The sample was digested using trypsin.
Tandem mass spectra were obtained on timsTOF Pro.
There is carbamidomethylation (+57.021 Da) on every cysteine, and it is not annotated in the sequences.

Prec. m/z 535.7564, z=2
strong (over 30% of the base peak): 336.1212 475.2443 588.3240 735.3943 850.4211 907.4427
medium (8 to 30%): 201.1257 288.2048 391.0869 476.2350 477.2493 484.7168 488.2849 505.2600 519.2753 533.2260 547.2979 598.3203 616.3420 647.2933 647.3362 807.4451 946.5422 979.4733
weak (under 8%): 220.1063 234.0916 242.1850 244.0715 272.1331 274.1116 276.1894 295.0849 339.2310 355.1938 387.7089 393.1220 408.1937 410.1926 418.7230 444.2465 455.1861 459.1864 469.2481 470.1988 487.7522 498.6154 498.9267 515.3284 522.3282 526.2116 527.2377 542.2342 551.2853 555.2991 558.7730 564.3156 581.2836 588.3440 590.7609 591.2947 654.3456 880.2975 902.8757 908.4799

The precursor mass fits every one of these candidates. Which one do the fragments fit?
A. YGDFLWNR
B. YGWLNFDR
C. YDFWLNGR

YGDFLWNR, candidate A. Matching b and y ions: 6 for A, 2 for B and 1 for C.

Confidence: 99%
Peaks accounted for:
ion	m/z
y7	907.4427
y3	475.2443
y5	735.3943
y6	850.4211
y4	588.3240
b3	336.1212
prec-NH3²⁺	527.2377
y2-NH3	272.1331